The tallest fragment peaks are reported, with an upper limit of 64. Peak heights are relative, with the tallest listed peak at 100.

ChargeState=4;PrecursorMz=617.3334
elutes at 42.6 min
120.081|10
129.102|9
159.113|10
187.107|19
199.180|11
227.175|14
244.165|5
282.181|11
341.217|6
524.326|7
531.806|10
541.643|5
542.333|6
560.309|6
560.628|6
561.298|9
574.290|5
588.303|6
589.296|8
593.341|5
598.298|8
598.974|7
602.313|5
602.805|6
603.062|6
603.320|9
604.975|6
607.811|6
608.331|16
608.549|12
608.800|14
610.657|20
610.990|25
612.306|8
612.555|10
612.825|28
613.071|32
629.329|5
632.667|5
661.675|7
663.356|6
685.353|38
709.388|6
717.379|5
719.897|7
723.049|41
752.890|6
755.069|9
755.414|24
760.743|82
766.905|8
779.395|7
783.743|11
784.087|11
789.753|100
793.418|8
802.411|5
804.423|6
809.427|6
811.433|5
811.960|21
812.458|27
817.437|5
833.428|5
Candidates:
1. VSLIASGKEINPHTWSNQLFPK | 90%
PTMs: none
Elemental formula: C113H176N30O32
Calculated mass: 2465.3067 Da
Precursor error: -0.9 ppm
Cleavages seen: 8 of 21
Observed mass: 2465.304 Da
Order not shown by the fragments: G7-W15, S16-F20, P21-K22
Assignments: 789.75 = y21+++, 760.74 = y20+++, 723.05 = y19+++, 685.35 = y18+++, 613.07 = prec-NH3++++, 187.11 = b2, 227.18 = internal LI, 199.18 = internal LI-CO, 282.18 = b3-H2O, 120.08 = imm. F, 159.11 = a2, 129.10 = y1-H2O, 661.68 = y17+++, 817.44 = b15++, 244.17 = y2, 632.67 = y16+++

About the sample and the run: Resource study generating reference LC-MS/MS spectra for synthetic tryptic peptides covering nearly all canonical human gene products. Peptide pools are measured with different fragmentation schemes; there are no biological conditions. MS2 fragmentation method: HCD. The sample consists of synthetic peptides.